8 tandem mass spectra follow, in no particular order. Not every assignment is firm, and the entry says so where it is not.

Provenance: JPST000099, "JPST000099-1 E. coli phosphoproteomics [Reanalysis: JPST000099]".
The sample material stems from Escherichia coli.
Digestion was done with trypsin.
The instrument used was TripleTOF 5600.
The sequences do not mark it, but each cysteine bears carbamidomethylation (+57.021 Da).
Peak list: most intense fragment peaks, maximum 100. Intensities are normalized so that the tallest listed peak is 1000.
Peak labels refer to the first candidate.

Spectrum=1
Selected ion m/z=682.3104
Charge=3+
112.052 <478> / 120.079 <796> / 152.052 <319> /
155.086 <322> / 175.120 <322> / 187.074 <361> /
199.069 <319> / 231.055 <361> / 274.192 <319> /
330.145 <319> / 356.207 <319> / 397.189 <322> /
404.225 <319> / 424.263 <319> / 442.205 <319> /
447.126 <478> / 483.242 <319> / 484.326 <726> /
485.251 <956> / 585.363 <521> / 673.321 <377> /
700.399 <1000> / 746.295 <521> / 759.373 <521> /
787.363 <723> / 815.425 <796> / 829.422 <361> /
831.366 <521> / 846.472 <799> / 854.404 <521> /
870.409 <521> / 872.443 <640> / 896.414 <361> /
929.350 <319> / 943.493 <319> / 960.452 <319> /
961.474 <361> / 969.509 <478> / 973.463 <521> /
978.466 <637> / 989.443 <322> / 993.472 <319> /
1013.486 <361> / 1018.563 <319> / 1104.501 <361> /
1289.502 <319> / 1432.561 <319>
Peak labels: immonium F at 120.079, y1 at 175.120, y2 at 274.192, y4 at 484.326, y9^2+ at 485.251, y5 at 585.363, y6 at 700.399, y7 at 815.425, y8 at 872.443, b7 at 929.350, y9 at 969.509, b8-H3PO4 at 978.466
Suggested sequence: ELLS[+79.9663]QYDFPGDDTPIVR
Match confidence: medium
Next best: ELLSQY[+79.9663]DFPGDDTPIVR, very low

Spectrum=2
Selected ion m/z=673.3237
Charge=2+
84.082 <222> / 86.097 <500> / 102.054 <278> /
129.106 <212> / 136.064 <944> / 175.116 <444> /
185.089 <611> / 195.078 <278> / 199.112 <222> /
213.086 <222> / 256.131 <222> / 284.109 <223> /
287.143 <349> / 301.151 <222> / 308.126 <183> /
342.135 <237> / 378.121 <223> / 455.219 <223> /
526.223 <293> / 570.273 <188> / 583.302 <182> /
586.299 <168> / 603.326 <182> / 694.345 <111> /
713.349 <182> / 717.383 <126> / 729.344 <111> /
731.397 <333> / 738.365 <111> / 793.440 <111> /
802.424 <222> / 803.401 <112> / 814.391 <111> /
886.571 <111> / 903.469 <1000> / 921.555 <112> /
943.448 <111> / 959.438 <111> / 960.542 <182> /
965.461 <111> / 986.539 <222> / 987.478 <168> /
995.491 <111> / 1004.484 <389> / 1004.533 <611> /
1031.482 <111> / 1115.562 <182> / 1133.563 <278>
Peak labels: immonium L/I at 86.097, y1 at 175.116, a2 at 185.089, b2-H2O at 195.078, b2 at 213.086, TAQ internal at 301.151, b3 at 342.135, b5-H2O at 526.223, y4-NH3 at 586.299, y4 at 603.326, y5 at 731.397, y6 at 802.424, y7 at 903.469, y8-NH3 at 987.478, y8 at 1004.533, y9-H2O at 1115.562, y9 at 1133.563
Suggested sequence: DPETTAQWIER
Match confidence: high
PTMs: none | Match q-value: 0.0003 | Stretches of unproven order: D1-P2, W8-E10

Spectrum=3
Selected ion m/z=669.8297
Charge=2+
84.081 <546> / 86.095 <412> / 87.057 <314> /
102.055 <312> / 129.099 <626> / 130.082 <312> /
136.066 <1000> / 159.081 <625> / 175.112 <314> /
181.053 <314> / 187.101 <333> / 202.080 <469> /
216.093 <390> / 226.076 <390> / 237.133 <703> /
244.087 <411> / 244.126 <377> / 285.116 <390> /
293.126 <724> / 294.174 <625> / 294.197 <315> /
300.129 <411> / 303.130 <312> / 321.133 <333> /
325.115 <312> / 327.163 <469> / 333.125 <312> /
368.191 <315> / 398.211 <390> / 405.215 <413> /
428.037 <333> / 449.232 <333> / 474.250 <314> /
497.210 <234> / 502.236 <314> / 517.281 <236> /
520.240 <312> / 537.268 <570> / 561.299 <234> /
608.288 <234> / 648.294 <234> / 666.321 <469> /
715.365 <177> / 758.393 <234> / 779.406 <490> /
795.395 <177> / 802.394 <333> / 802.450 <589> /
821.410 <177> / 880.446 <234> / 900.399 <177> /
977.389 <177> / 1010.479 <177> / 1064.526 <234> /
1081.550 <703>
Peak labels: immonium K-NH3 at 84.081, immonium L/I at 86.095, immonium E at 102.055, b4-H2O at 327.163, y3-H2O at 405.215, y4-NH3 at 520.240, y4 at 537.268, y5-H2O at 648.294, y5 at 666.321, y6 at 779.406, b8 at 802.394, y7 at 880.446
Suggested sequence: TGVSNTLENEFK
Match confidence: fairly high
PTMs: none | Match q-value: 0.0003 | Stretches of unproven order: T1-N5, N9-K12

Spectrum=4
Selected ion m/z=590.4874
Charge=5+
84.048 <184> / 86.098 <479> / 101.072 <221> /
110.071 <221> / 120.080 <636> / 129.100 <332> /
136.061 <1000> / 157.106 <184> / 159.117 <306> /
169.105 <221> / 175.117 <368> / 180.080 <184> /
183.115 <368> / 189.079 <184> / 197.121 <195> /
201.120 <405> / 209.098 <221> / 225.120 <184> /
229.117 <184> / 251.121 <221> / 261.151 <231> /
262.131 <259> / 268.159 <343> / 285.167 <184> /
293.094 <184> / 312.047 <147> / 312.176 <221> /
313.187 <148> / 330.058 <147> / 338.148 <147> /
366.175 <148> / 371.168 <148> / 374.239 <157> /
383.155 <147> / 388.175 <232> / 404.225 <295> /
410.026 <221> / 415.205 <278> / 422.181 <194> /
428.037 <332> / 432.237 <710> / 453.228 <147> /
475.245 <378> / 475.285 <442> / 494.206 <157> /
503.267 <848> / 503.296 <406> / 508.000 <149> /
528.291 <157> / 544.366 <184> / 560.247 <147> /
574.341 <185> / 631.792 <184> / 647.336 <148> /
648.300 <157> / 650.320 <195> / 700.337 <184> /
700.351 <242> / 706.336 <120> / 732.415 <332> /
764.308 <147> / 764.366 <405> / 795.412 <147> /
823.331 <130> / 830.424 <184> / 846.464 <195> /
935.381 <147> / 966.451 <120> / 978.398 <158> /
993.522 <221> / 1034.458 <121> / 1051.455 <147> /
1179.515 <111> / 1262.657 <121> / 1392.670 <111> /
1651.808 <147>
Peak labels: immonium L/I at 86.098, immonium Q at 101.072, immonium H at 110.071, immonium F at 120.080, y2 at 261.151, b3 at 285.167, PSK internal at 313.187, y3 at 374.239, b4-NH3 at 415.205, b4 at 432.237, y8-NH3^2+ at 475.245, b5 at 503.267, b6 at 650.320, b8-CH4SO at 700.351, b8 at 764.366, b26-H2O^2+ at 1392.670, y14 at 1651.808
Suggested sequence: RGAFAM[+15.9949]GGMAAFIPSKDEEHNNQVLNK
Match confidence: fairly high
Next best: RGAFAMGGM[+15.9949]AAFIPSKDEEHNNQVLNK, very low
PTMs: oxidation on M6 | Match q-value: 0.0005 | Stretches of unproven order: R1-A3, M9-I13, P14-V24, N26-K27

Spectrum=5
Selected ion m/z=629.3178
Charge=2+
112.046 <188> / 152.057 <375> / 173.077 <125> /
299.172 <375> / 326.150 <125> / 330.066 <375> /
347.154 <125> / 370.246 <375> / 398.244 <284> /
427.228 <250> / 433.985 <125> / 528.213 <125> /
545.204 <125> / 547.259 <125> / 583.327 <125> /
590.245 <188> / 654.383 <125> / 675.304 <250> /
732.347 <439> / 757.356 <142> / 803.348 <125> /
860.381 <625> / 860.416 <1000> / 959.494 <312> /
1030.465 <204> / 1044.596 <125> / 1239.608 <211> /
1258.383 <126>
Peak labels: b4 at 299.172, a5 at 370.246, b5 at 398.244, b8 at 583.327, y6 at 675.304, y9 at 860.381
Suggested sequence: VGAAVGAGAGNEER
Match confidence: low

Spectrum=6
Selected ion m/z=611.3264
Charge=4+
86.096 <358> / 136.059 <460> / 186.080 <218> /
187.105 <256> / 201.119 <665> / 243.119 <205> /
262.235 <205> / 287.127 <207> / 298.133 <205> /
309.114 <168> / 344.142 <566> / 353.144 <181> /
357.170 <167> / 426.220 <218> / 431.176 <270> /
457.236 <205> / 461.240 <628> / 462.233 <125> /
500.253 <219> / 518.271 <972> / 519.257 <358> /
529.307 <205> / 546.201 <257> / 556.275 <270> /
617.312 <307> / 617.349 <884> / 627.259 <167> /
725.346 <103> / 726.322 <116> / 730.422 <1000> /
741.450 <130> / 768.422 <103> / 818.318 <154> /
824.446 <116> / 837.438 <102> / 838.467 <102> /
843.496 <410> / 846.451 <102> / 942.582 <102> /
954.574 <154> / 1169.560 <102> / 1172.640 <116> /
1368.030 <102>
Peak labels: immonium L/I at 86.096, SDID internal at 431.176, y4 at 461.240, y5-H2O at 500.253, y5 at 518.271, y10^2+ at 529.307, y6 at 617.349, y7 at 730.422, b8 at 768.422, y16^2+ at 837.438, y8 at 843.496, y9 at 942.582, y11 at 1172.640
Suggested sequence: VALQDAGLSVSDIDDVILVGGQTR with an M+1 precursor
Match confidence: fairly high
PTMs: none | Stretches of unproven order: V1-L8, S9-I13, G21-R24

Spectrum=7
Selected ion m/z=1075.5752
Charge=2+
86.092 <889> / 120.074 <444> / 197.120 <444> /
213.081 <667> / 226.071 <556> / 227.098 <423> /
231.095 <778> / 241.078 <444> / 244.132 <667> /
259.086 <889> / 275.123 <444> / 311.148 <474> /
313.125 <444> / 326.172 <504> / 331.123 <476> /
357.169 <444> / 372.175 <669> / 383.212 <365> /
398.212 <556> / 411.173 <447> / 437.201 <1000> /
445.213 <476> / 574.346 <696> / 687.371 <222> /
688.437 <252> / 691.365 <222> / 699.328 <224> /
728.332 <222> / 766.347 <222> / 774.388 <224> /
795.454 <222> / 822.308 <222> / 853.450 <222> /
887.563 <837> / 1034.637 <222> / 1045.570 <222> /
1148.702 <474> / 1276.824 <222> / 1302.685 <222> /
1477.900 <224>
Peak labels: a2 at 231.095, b2-H2O at 241.078, SNE internal at 331.123, b3 at 372.175, y6 at 574.346, y9 at 887.563, y10 at 1034.637
Suggested sequence: EELTEASNELFSLIASGVIK
Match confidence: low

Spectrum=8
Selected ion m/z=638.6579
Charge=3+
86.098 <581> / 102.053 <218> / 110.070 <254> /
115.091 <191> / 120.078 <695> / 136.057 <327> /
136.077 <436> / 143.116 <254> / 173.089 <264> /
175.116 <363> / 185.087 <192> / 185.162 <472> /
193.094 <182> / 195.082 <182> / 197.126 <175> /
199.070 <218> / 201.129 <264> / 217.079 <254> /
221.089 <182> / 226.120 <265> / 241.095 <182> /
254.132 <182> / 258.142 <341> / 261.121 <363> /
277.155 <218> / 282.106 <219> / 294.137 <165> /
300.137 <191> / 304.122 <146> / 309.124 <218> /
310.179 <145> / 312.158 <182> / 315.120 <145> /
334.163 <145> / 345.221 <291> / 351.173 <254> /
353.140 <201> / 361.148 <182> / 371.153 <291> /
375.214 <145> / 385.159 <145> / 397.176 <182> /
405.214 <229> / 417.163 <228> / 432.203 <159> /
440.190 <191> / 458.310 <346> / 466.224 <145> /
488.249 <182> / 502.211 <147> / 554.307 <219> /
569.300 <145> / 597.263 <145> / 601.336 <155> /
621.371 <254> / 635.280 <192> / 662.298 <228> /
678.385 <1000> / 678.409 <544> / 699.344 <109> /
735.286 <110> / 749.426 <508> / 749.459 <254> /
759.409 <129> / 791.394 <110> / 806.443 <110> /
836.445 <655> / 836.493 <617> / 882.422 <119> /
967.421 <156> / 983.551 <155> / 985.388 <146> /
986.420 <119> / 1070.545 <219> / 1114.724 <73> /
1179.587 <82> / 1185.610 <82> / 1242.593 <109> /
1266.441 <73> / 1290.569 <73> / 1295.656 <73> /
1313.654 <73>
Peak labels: immonium L/I at 86.098, immonium F at 120.078, immonium Y at 136.077, y1 at 175.116, a2 at 185.162, b3-H2O at 310.179, y3 at 345.221, y7^2+ at 375.214, y4 at 458.310, y5 at 621.371, y6 at 678.385, y7 at 749.426, y8 at 836.445, y10 at 1070.545, y11 at 1185.610, y12 at 1242.593, y13-H2O at 1295.656, y13 at 1313.654
Suggested sequence: VIDTTAAGDSFSAGYLAVR
Match confidence: high
PTMs: none | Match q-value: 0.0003 | Stretches of unproven order: V1-A6, S10-F11, A17-V18